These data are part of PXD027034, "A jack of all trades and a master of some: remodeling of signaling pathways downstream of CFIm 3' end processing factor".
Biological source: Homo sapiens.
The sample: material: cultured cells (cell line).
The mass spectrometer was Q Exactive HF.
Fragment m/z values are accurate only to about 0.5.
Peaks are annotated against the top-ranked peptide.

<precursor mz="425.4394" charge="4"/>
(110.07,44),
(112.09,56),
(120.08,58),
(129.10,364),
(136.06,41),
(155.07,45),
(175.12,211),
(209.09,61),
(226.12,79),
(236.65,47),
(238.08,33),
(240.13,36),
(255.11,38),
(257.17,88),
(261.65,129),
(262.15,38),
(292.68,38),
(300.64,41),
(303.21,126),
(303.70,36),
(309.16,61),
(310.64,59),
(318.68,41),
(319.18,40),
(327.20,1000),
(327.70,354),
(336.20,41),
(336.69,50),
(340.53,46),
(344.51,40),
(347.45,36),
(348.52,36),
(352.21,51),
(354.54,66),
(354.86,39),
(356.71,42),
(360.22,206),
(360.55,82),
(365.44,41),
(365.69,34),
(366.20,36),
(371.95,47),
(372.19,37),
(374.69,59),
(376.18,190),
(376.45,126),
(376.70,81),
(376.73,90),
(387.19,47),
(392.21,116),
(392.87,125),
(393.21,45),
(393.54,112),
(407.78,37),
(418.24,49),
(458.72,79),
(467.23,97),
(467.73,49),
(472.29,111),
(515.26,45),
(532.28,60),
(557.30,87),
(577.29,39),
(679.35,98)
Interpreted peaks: none
Candidate: no peptide assigned